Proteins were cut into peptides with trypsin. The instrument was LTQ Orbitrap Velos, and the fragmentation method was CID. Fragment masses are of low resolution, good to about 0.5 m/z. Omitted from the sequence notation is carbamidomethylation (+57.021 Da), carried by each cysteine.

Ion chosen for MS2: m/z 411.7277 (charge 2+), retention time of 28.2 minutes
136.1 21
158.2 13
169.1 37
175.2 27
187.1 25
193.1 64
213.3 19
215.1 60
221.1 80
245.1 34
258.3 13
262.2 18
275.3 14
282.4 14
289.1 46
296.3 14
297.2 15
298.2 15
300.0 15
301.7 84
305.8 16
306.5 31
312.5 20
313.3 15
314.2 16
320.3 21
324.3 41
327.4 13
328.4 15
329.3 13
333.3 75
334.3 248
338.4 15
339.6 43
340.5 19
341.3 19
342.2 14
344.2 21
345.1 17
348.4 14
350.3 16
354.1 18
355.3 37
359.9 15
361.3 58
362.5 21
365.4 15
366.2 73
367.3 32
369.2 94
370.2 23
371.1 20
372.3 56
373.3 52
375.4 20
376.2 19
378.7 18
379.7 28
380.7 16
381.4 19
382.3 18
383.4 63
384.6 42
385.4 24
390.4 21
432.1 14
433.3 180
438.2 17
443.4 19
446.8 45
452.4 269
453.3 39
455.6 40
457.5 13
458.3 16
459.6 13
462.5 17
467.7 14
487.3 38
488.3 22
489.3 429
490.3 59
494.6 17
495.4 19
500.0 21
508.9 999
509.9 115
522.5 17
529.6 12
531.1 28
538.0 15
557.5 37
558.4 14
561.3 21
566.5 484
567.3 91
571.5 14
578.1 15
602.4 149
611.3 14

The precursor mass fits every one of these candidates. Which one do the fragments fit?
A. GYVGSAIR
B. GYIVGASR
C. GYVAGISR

The answer is B, GYIVGASR. Series b and y, matched ions: 6 for A, 13 for B and 10 for C.

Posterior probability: 0.99
Assignments:
m/z 175.2: y1
m/z 333.3: y3
m/z 489.3: y5
m/z 602.4: y6
m/z 301.7: y6++
m/z 221.1: b2
m/z 334.3: b3
m/z 433.3: b4
m/z 561.3: b6
m/z 193.1: a2
m/z 136.1: immonium Y